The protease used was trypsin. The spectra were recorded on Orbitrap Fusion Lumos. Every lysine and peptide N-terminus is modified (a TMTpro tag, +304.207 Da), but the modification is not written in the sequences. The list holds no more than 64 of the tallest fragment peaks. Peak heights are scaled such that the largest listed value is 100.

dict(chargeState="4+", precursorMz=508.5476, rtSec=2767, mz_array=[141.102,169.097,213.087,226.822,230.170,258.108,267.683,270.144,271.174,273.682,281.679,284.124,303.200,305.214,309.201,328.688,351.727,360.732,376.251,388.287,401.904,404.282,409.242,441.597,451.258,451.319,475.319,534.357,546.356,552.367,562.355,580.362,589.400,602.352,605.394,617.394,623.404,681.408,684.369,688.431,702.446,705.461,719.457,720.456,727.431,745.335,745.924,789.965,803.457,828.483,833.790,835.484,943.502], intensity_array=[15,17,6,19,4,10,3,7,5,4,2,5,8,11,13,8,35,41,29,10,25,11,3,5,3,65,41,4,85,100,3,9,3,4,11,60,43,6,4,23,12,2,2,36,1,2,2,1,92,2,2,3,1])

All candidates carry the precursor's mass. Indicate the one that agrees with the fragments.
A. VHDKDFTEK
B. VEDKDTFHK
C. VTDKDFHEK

VHDKDFTEK, candidate A. Matching the b and y ions to the spectrum gives 11 for A, 2 for B and 3 for C.

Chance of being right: 0.99
Fragment matches: b2++ (271.174), y2-H2O++ (281.679), tag ion (305.214), b3++ (328.688), b5+++ (401.904), b1+ (404.282), y1+ (451.319), y2-H2O+ (562.355), y2+ (580.362), b5++ (602.352), y3+ (681.408), y7++ (745.924), y4+ (828.483), y5+ (943.502)
Probably mixed in: AVAAADPATK/3 at m/z 508.31, with b2+ (475.319), b3+ (546.356), y2+ (552.367), b4+ (617.394), y3+ (623.404), b5+ (688.431), y4+ (720.456), b6+ (803.457), y5+ (835.484)